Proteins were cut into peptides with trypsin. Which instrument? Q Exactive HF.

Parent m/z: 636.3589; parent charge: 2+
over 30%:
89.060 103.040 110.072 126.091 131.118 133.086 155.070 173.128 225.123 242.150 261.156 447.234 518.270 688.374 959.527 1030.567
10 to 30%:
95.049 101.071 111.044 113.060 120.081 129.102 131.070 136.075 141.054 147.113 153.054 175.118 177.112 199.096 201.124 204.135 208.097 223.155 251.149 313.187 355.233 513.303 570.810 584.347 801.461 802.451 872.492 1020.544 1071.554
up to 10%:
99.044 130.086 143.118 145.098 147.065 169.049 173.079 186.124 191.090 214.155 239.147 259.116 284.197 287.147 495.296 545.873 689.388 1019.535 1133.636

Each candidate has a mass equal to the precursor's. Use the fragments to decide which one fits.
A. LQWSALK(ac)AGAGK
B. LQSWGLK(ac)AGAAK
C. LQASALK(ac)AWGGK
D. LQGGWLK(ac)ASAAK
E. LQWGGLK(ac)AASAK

C. Tally of matched b and y ions: 4 for A, 3 for B, 12 for C, 3 for D and 3 for E.

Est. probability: 0.99
Peak identities:
  147.113 y1 +K
  204.135 y2 +G
  261.156 y3 +G
  447.234 y4 +W
  518.270 y5 +A
  688.374 y6 +K(ac)
  801.461 y7 +L
  872.492 y8 +A
  959.527 y9 +S
  1030.567 y10 +A
  242.150 b2 +LQ
  313.187 b3 +A
  129.102 y1-H2O
  130.086 y1-NH3
  186.124 y2-H2O
  570.810 y11-H2O++
  225.123 b2-NH3
  214.155 a2
  284.197 int LK(ac)
  355.233 int ALK(ac)
  101.071 immonium Q
  126.091 immonium K(ac)-NH3
  143.118 immonium K(ac)